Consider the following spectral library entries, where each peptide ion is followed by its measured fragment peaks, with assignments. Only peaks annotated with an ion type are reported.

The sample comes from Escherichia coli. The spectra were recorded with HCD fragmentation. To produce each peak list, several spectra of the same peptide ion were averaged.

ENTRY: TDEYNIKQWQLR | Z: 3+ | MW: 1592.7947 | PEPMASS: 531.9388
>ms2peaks
{102.0552, 204} [immonium E],
{136.0758, 719} [immonium Y],
{158.0925, 425} [y1-NH3],
{175.1192, 508} [y1],
{189.0870, 548} [a2],
{217.0820, 788} [b2],
{245.0767, 224} [DE internal],
{278.1136, 383} [YN internal],
{389.1450, 236} [EYN-H2O internal],
{407.1563, 211} [EYN internal],
{416.2616, 224} [y3],
{429.7503, 234} [y6^2+],
{543.3143, 280} [y8^2+],
{602.3406, 614} [y4],
{624.8458, 467} [y9^2+],
{680.3609, 290} [y10-H2O^2+],
{689.3658, 522} [y10^2+],
{730.3988, 975} [y5],
{746.8793, 526} [y11^2+],
{858.4936, 999} [y6],
{971.5755, 232} [y7]
//
Confidence: 0.99

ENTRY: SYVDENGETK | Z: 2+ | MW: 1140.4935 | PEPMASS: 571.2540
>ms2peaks
{84.0449, 34} [immonium E-H2O],
{84.0813, 78} [immonium K-NH3],
{87.0557, 38} [immonium N],
{102.0554, 27} [immonium E],
{129.1023, 71} [y1-H2O],
{136.0756, 149} [immonium Y],
{147.1126, 56} [y1],
{215.1022, 21} [VD internal],
{223.1075, 999} [a2],
{245.0765, 14} [DE internal],
{248.1602, 71} [y2],
{251.1023, 296} [b2],
{434.2239, 41} [y4],
{548.2670, 61} [y5],
{659.2986, 24} [y6-H2O],
{677.3092, 98} [y6],
{792.3359, 299} [y7],
{873.4012, 38} [y8-H2O],
{891.4042, 321} [y8]
//
Confidence: 0.99